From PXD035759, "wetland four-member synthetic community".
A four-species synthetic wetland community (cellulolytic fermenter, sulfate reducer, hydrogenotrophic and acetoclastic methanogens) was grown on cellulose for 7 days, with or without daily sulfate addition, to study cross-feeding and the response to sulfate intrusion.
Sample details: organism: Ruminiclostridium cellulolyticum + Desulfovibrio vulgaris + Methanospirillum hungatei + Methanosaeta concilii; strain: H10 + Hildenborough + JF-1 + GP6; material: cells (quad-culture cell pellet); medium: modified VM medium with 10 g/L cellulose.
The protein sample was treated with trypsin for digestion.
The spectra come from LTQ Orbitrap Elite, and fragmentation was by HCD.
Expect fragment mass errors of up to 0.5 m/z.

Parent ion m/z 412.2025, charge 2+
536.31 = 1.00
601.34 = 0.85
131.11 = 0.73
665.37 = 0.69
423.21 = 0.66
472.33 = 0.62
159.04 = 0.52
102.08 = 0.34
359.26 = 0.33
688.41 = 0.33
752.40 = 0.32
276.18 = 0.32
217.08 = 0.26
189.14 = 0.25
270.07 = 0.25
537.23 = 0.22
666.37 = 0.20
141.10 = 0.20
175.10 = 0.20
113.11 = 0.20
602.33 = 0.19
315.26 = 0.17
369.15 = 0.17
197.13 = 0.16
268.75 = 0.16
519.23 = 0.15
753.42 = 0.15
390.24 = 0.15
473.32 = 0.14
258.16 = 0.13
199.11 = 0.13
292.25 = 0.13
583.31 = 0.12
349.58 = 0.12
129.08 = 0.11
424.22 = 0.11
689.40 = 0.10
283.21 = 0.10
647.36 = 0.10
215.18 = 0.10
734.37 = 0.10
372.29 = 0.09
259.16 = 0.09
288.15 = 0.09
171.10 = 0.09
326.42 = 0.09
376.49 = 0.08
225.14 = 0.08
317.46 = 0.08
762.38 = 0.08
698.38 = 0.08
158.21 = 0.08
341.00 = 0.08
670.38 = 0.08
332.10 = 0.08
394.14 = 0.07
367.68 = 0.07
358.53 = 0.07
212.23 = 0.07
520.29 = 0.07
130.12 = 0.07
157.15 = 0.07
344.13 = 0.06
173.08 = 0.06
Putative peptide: ASEIM[Oxidation]TR
Confidence in the match: 99%
Mods: oxidation on M5 | Molecular formula: C32H58N10O13S | Mass error: -0.1 ppm | Explained intensity: 50% | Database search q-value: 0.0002 | Protein: Acetolactate synthase (Ccel_3437, B8I1U0) | Protein's organism: Ruminiclostridium cellulolyticum | Observed mass: 822.390 Da | Order not fixed by the main ion series: none
Labelled peaks: 131.11: a2 | 141.10: b2-H2O | 157.15: y1-H2O | 158.21: y1-NH3 | 159.04: b2 | 175.10: y1 | 258.16: y2-H2O | 268.75: y4²⁺ | 270.07: b3-H2O | 276.18: y2 | 288.15: b3 | 367.68: y6-H2O²⁺ | 423.21: y3 | 424.22: y3 iso1 | 519.23: y4-NH3 | 536.31: y4 | 537.23: y4 iso1 | 647.36: y5-H2O | 665.37: y5 | 666.37: y5 iso1 | 734.37: y6-H2O | 752.40: y6 | 753.42: y6 iso1